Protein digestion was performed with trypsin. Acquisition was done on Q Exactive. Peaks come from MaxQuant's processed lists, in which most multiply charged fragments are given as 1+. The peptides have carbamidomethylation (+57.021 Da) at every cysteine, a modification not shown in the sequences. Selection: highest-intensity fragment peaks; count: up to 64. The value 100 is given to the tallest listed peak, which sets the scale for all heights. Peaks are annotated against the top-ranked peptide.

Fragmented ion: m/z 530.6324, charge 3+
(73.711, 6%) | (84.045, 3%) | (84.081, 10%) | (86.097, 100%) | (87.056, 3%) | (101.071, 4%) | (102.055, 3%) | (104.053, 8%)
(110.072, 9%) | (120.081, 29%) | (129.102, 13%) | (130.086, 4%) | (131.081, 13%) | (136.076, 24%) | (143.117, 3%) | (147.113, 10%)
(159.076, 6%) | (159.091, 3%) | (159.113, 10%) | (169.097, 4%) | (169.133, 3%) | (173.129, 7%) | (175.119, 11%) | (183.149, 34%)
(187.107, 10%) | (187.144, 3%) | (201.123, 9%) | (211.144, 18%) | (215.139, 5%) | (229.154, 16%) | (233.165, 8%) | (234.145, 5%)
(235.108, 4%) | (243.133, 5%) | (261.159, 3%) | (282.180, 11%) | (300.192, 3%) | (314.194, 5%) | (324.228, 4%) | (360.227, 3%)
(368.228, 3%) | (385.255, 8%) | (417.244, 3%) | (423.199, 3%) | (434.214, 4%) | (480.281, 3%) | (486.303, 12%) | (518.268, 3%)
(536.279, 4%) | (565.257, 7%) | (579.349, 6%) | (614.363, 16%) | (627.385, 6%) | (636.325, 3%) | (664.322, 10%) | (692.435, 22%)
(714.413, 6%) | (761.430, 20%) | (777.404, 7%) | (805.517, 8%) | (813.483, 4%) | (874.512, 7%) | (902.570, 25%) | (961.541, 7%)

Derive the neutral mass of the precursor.
It is 1588.875 Da, since (m/z − 1.00728) × 3 gives that value.

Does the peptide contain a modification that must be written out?
The answer is no.

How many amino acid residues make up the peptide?
Residue count: 13.

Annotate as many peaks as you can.
175.119 -> y1 +R | 417.244 -> y3 +LE | 627.385 -> y5 +PI | 314.194 -> y5^2 | 714.413 -> y6 +S | 813.483 -> y7 +V | 434.214 -> b3 +RYN | 565.257 -> b4 +M | 664.322 -> b5 +V | 777.404 -> b6 +I | 636.325 -> a5 | 282.180 -> int(IVS-H2O) | 300.192 -> int(IVS) | 324.228 -> int(PIL) | 84.045 -> imm E-H2O | 86.097 -> imm L/I | 87.056 -> imm N | 102.055 -> imm E | 104.053 -> imm M | 136.076 -> imm Y

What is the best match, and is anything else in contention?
{"RYNMVIVSPILER": "99%"}